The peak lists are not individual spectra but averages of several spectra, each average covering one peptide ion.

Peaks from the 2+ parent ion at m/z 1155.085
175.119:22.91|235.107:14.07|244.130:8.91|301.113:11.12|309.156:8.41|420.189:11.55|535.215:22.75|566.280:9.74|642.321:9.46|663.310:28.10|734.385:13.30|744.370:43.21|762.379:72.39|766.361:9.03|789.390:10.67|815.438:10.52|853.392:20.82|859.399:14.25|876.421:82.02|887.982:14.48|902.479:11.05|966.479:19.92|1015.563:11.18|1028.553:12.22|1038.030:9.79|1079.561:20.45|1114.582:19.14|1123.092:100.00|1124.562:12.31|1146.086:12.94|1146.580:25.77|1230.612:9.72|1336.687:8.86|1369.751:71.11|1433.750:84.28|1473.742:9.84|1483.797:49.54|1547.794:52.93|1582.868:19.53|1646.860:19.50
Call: YAGQDKVNPGSIILSAEM(ox)MLR (55%); alternatively YAGQDKVNPGSIILSAEMM(ox)LR (45%)
These differ only in where the modification sits.
Peaks accounted for (best match): 1123.092 (precursor-64^2), 1433.750 (y13), 876.421 (b8), 762.379 (b7), 1369.751 (y13-64), 1547.794 (y14), 1483.797 (y14-64), 744.370 (b7-18), 663.310 (b6), 1146.580 (precursor-17^2), 175.119 (y1), 535.215 (b5), 853.392 (y7), 1079.561 (y9), 966.479 (y8), 1582.868 (y15-64), 1646.860 (y15), 887.982 (y16^2), 859.399 (b8-17), 235.107 (b2), 734.385 (a7), 1146.086 (precursor-18^2), 420.189 (b4), 1015.563 (y9-64), 301.113 (internal GQD), 902.479 (y8-64), 789.390 (y7-64), 1038.030 (y19^2), 566.280 (y4), 1230.612 (b12), 766.361 (y6), 244.130 (internal DK), 1336.687 (y12)

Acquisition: The biological material was derived from Escherichia coli. The peptide ions were fragmented by HCD.